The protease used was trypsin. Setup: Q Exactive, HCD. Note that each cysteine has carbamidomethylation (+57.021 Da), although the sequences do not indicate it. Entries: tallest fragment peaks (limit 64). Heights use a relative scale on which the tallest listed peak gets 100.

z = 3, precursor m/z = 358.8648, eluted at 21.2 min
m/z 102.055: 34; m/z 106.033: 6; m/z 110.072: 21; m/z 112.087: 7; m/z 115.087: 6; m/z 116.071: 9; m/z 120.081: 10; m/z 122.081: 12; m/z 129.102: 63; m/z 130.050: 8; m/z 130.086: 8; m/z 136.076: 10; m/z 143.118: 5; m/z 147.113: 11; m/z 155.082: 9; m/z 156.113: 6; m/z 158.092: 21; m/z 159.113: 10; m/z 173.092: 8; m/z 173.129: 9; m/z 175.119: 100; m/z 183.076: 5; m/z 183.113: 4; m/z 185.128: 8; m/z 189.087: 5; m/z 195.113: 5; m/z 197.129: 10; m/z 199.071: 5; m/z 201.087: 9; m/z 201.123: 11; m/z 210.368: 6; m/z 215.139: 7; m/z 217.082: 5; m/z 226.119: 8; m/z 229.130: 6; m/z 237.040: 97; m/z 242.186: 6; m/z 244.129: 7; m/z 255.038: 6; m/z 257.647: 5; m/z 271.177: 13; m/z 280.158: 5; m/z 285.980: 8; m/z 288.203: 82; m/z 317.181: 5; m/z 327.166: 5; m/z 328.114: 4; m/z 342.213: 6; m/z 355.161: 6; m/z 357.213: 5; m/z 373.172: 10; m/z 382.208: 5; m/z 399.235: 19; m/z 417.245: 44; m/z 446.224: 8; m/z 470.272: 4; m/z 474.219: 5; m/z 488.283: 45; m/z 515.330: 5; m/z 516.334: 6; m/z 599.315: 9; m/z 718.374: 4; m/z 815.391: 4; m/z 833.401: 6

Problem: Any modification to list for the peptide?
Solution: No, nothing to report.

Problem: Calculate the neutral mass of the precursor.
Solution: In daltons, 1073.573, from (m/z − 1.00728) × 3.

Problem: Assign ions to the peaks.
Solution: 175.119: y1 | 288.203: y2 | 417.245: y3 | 488.283: y4 | 718.374: y6 | 833.401: y7 | 242.186: b2 | 357.213: b3 | 158.092: y1-NH3 | 271.177: y2-NH3 | 399.235: y3-H2O | 470.272: y4-H2O | 599.315: y5-H2O | 815.391: y7-H2O | 173.092: int(EA-CO) | 183.076: int(EA-H2O) | 189.087: int(DT-CO) | 199.071: int(DT-H2O) | 201.087: int(EA) | 217.082: int(DT) | 244.129: int(KD) | 474.219: int(KDTE) | 102.055: immonium E | 112.087: immonium R-NH3

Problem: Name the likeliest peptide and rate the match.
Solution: LKDTEAELR (99%)

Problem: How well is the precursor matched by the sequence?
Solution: The calculated m/z comes out at 358.8645, for an error of +0.8 ppm.

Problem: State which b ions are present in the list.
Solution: b2 and b3.

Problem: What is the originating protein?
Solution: Endoplasmic reticulum transmembrane protein (BOX15_Mlig023493g1, A0A267E7D0), residues 186 to 194.

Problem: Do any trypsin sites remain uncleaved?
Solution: The missed-cleavage count is 1, with no cut after K2.